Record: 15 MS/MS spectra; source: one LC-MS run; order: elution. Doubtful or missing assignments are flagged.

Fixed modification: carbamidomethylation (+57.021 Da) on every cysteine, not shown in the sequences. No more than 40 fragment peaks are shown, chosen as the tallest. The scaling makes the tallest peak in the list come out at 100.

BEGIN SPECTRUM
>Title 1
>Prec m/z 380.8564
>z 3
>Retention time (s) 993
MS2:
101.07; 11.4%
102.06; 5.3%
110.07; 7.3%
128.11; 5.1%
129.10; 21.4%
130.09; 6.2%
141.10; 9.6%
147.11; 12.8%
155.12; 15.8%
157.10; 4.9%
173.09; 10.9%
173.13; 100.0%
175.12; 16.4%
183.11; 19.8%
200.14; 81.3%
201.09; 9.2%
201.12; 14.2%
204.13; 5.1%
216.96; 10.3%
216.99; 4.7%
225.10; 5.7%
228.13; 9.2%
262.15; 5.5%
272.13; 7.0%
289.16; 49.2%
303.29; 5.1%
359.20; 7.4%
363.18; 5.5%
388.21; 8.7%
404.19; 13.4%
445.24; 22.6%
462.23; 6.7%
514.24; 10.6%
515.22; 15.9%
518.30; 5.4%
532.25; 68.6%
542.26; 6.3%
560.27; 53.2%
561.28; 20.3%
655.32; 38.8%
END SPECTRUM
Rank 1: LSHEHQAYR
P(correct): 90%
Fragment ions: [(101.07, "Imm-Q"), (102.06, "Imm-E"), (110.07, "Imm-H"), (173.13, "a2"), (175.12, "y1"), (183.11, "b2-H2O"), (201.12, "b2"), (514.24, "y8++")]

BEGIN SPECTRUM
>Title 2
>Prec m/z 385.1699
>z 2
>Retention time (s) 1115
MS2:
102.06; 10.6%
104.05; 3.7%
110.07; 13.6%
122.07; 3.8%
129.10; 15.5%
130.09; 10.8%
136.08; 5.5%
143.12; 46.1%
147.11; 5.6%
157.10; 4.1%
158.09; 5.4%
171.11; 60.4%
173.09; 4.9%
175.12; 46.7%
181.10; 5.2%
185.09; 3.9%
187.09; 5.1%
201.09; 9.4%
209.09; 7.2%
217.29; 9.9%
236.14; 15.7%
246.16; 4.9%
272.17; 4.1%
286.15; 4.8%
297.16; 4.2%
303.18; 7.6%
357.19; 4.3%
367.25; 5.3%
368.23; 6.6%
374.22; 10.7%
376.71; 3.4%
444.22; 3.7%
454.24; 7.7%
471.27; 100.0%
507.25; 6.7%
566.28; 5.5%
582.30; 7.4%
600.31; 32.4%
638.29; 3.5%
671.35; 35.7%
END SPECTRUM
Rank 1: MMTSSGR
P(correct): 90%
Fragment ions: [(104.05, "Imm-M"), (158.09, "y1-NH3"), (175.12, "y1"), (507.25, "y5"), (638.29, "y6")]

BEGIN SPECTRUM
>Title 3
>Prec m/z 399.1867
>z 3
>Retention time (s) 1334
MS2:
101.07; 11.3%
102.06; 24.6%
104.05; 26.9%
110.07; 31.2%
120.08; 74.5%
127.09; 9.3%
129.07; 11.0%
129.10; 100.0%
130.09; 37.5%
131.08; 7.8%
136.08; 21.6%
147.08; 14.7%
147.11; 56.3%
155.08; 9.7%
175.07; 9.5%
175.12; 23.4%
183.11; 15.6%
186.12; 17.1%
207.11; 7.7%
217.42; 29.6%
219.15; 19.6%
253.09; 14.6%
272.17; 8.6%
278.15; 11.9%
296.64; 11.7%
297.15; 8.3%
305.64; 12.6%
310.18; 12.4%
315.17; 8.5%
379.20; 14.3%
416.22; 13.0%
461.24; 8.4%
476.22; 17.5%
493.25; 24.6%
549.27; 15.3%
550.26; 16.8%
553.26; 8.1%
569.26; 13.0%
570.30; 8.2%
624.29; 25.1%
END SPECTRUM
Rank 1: GKEEQMNTMK
P(correct): 99%
Fragment ions: [(101.07, "Imm-Q"), (102.06, "Imm-E"), (104.05, "Imm-M"), (129.10, "y1-H2O"), (130.09, "y1-NH3"), (147.11, "y1"), (186.12, "b2"), (278.15, "y2"), (297.15, "b3-H2O"), (315.17, "b3"), (379.20, "y3"), (476.22, "y4-NH3"), (493.25, "y4"), (624.29, "y5")]

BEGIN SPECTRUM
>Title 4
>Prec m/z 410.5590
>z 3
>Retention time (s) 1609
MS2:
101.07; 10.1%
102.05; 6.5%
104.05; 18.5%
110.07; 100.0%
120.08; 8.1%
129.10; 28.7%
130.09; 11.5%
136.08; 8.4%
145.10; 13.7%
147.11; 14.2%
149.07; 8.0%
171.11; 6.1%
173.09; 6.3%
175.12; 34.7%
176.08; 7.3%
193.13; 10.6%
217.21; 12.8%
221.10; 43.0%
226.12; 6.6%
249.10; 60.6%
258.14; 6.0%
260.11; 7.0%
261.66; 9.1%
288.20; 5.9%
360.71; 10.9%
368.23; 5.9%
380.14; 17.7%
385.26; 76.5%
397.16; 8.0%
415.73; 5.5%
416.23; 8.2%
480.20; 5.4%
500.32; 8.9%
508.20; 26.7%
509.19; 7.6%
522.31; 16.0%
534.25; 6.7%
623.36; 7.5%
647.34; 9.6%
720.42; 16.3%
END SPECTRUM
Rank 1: QQHGRTHPLR
P(correct): 99%
Fragment ions: [(101.07, "a1"), (110.07, "Imm-H"), (175.12, "y1"), (193.13, "y3++"), (261.66, "y4++"), (288.20, "y2"), (368.23, "y3-NH3"), (385.26, "y3"), (522.31, "y4"), (623.36, "y5")]

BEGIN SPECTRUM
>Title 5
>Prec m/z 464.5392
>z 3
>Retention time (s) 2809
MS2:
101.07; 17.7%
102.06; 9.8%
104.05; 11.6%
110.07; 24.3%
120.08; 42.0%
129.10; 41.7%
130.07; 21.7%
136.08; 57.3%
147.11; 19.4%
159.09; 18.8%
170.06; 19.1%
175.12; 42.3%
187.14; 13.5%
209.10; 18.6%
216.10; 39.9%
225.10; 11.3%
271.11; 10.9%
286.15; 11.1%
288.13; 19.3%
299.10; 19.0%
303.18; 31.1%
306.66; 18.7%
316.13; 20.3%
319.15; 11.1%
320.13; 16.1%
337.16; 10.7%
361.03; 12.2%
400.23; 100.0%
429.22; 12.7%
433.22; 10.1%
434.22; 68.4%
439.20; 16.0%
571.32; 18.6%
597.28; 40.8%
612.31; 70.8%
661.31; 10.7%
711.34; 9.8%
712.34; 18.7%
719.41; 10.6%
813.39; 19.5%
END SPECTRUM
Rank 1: FDELATENHCR
P(correct): 60%
Fragment ions: [(102.06, "Imm-E"), (110.07, "Imm-H"), (120.08, "Imm-F"), (175.12, "y1")]

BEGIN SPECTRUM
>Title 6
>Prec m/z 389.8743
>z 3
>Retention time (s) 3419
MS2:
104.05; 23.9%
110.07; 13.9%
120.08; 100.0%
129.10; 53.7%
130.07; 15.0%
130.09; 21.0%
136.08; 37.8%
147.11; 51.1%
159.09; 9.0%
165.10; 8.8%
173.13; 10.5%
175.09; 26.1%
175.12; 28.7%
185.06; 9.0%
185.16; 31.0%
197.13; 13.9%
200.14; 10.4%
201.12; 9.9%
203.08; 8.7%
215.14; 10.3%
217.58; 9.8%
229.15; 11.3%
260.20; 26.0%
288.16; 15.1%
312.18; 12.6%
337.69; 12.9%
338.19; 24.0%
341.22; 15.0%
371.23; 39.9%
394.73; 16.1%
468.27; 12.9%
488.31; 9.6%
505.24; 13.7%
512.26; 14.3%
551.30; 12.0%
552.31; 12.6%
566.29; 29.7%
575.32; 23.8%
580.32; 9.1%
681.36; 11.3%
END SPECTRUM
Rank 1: QLTAELAEHR
P(correct): 60%
Not ruled out: KGSKGDTSM(ox)LK (10%)
Another sequence also explains some of the peaks.
Fragment ions under the best match: [(110.07, "Imm-H"), (175.12, "y1"), (312.18, "y2"), (512.26, "y4")]

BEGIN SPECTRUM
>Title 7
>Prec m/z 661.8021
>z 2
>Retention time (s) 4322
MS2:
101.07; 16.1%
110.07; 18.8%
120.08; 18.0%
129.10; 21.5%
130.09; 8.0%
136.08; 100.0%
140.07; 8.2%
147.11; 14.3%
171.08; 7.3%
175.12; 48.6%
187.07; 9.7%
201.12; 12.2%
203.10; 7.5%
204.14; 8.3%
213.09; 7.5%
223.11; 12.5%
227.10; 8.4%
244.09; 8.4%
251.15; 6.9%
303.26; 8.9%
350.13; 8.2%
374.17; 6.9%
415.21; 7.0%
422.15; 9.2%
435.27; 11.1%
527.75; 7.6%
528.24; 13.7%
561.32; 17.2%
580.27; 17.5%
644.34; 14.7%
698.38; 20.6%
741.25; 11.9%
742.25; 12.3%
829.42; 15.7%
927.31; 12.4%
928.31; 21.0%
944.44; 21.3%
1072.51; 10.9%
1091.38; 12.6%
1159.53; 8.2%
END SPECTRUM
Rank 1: YSQDMHCLIR
P(correct): 99%
Fragment ions: [(101.07, "Imm-Q"), (110.07, "Imm-H"), (136.08, "Imm-Y"), (175.12, "y1"), (223.11, "a2"), (244.09, "internal QD"), (415.21, "y6++"), (527.75, "y8-H2O++"), (528.24, "y8-NH3++"), (561.32, "y4"), (580.27, "y9++"), (698.38, "y5"), (829.42, "y6"), (944.44, "y7"), (1072.51, "y8"), (1159.53, "y9")]

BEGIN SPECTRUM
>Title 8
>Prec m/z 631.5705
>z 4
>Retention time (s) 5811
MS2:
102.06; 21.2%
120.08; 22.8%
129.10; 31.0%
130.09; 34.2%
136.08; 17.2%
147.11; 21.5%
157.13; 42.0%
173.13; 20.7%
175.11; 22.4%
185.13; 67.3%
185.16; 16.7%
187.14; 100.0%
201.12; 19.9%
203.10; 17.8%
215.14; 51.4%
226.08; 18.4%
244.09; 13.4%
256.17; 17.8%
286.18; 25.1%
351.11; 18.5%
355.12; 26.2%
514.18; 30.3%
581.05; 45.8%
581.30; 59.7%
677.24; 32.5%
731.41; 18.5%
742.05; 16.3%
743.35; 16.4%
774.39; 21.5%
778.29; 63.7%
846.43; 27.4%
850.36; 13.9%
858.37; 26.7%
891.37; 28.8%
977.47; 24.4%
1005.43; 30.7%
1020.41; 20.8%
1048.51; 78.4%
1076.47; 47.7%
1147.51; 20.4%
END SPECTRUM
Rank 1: TTPPVEVLHENESGGSEIKDIGSK
P(correct): 60%
Fragment ions: [(102.06, "Imm-E"), (129.10, "y1-H2O"), (130.09, "y1-NH3"), (147.11, "y1"), (175.11, "a2"), (203.10, "b2"), (581.05, "y22++++"), (581.30, "y22++++ isotope"), (742.05, "y21+++"), (774.39, "y22+++")]
Apparently also in the isolation window: IAAFDSCTFTK (2+, m/z 630.80): b2 185.13, b3 256.17, y7 858.37, y8 1005.43, y9 1076.47, y10 1147.51

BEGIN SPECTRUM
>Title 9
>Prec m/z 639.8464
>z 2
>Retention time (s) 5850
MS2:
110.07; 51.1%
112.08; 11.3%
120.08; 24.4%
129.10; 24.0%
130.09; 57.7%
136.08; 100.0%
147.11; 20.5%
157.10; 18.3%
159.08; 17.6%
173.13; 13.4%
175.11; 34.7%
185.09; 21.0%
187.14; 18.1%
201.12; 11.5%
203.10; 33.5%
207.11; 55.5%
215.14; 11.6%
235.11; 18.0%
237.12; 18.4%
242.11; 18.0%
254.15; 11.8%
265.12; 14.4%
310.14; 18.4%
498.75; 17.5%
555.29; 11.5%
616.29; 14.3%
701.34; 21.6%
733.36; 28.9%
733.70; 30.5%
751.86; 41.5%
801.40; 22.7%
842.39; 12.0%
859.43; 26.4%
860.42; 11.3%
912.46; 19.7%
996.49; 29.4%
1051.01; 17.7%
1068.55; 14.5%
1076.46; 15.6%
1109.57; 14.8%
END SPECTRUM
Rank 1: LPGVYVQPSYR
P(correct): 60%
Fragment ions: [(136.08, "Imm-Y"), (912.46, "y7"), (1068.55, "y9")]
Apparently also in the isolation window: TTGTPPDSSLVTYELHSRPEQDK (4+, m/z 640.32): y1 147.11, b2 203.10, y5 616.29, y7 859.43, y8 996.49, y9 1109.57

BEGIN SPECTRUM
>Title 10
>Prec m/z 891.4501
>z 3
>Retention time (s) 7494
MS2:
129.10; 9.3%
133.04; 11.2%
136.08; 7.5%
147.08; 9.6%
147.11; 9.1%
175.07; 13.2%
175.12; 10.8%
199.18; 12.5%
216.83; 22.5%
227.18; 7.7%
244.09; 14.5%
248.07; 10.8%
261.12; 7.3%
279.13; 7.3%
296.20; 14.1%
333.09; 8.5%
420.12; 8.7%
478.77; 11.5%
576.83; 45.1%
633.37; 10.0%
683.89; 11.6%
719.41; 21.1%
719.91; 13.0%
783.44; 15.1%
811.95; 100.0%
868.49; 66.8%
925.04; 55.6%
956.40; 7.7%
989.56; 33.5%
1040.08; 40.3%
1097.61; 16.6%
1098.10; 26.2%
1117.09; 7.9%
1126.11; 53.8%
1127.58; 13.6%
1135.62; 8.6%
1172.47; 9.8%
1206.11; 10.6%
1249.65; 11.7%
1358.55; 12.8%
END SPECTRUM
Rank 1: SSSCGDTELLGQATLPVGSPSRPLSR
P(correct): 99%
Fragment ions: [(133.04, "Imm-C(cam)"), (147.08, "a2"), (175.07, "b2"), (175.12, "y1"), (199.18, "internal LL-CO"), (227.18, "internal LL"), (244.09, "b3-H2O"), (248.07, "internal SC"), (333.09, "internal CGD"), (420.12, "internal SCGD"), (478.77, "y9++"), (576.83, "y11++"), (633.37, "y12++"), (683.89, "y13++"), (719.41, "y14++"), (783.44, "y15++"), (811.95, "y16++"), (868.49, "y17++"), (925.04, "y18++"), (989.56, "y19++"), (1040.08, "y20++"), (1126.11, "y22++"), (1135.62, "y11-NH3"), (1206.11, "b24++"), (1249.65, "y24++")]

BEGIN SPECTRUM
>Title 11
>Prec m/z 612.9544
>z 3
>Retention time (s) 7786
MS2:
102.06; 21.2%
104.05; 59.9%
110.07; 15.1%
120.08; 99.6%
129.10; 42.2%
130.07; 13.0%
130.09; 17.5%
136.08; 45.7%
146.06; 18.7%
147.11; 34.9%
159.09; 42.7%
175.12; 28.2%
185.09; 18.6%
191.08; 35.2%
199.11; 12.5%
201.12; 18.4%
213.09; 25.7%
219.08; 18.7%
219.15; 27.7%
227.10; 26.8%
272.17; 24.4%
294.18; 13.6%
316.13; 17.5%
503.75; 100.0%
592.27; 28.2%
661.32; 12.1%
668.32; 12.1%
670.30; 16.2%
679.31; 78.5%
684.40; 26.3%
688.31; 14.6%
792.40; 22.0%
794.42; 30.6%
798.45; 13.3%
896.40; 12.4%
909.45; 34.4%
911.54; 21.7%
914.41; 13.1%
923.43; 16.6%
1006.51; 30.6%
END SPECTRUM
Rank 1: QETELSPEMISSGSWR
P(correct): 90%
Fragment ions: [(102.06, "Imm-E"), (104.05, "Imm-M"), (159.09, "Imm-W"), (175.12, "y1"), (670.30, "b6-H2O"), (679.31, "y6"), (688.31, "b6"), (792.40, "y7"), (896.40, "b8-H2O"), (914.41, "b8"), (923.43, "y8")]

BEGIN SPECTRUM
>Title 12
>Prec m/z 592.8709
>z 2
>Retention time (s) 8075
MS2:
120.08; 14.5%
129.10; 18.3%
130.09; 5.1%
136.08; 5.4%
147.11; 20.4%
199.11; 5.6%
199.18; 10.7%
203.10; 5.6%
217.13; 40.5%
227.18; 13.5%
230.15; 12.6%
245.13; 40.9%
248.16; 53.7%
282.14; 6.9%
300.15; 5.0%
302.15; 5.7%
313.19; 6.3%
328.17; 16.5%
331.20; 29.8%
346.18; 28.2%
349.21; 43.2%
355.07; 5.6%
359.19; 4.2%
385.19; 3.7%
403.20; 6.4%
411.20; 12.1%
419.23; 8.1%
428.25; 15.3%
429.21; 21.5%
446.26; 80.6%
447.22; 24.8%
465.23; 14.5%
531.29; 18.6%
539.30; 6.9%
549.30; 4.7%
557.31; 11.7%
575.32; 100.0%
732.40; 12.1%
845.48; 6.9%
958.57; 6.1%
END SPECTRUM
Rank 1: LLLLGSGVGTVR
P(correct): 90%
Fragment ions: [(199.18, "a2"), (227.18, "b2"), (732.40, "y8"), (845.48, "y9"), (958.57, "y10")]

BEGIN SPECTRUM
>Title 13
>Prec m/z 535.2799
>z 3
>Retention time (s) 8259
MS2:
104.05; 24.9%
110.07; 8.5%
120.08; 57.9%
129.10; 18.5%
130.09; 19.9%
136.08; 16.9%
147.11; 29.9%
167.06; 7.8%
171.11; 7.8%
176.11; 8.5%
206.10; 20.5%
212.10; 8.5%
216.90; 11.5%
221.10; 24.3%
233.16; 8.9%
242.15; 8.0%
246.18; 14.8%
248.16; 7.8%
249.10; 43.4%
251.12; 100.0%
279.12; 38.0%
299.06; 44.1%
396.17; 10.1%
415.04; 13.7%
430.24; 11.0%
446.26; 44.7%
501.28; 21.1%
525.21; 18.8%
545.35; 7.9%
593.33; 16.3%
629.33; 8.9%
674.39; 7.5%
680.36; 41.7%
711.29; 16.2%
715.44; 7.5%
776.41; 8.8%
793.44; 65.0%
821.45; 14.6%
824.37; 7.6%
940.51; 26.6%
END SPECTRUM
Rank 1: FTPNPSAIFQASAPR
P(correct): 90%
Fragment ions: [(120.08, "Imm-F"), (430.24, "y4"), (501.28, "y5"), (629.33, "y6"), (776.41, "y7")]

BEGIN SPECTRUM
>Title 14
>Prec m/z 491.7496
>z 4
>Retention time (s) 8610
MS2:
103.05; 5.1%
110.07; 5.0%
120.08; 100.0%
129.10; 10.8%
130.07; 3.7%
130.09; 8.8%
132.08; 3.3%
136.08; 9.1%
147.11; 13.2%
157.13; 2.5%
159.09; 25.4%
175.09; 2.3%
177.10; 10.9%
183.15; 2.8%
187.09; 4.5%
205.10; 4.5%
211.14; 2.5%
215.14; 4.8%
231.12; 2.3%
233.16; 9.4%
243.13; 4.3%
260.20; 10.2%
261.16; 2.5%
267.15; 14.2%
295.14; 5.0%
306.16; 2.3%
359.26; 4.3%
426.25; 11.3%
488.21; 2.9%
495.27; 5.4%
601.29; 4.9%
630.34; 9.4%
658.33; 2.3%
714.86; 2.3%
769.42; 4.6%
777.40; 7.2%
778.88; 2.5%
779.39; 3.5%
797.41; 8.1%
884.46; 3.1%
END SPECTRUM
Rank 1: FFLENGKHDEAWMVLK
P(correct): 90%
Fragment ions: [(110.07, "Imm-H"), (120.08, "Imm-F"), (129.10, "y1-H2O"), (130.09, "y1-NH3"), (147.11, "y1"), (159.09, "Imm-W"), (215.14, "internal LE-CO"), (231.12, "internal MV"), (233.16, "internal FL-CO"), (243.13, "internal LE"), (260.20, "y2"), (261.16, "internal FL"), (267.15, "a2"), (295.14, "b2"), (359.26, "y3"), (778.88, "y13++"), (779.39, "y13++ isotope")]

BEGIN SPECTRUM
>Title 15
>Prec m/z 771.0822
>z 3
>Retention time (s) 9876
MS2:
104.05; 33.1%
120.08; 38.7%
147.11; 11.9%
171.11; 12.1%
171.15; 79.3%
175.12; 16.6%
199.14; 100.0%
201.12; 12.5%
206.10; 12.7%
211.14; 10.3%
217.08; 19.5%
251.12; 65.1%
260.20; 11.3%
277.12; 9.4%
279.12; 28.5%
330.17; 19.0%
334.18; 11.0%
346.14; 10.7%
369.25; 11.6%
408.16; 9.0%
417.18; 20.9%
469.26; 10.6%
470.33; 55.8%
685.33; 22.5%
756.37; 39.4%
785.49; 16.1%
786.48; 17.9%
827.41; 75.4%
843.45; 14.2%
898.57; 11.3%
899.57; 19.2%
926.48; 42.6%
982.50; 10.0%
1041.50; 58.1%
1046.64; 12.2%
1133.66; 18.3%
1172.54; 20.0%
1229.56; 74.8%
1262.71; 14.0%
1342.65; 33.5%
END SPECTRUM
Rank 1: TDLMAVTLAQSLAHNIGIISDK
P(correct): 60%
Fragment ions: [(104.05, "Imm-M"), (147.11, "y1"), (217.08, "b2"), (330.17, "b3")]
Apparently also in the isolation window: VVIGMDVAASEFFR (2+, m/z 770.90): y1 175.12, b2 199.14, b4 369.25, y3 469.26, y5 685.33, y6 756.37, y7 827.41, y8 926.48, y9 1041.50, y10 1172.54, y11 1229.56, y12 1342.65

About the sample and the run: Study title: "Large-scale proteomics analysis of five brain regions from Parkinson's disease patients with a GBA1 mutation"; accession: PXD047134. The sample analysed here came from Homo sapiens. Conditions of this sample: material: brain tissue; clinical group: control. The digestion used trypsin. Mass spectrometer: Q Exactive HF. Fragmentation method: HCD.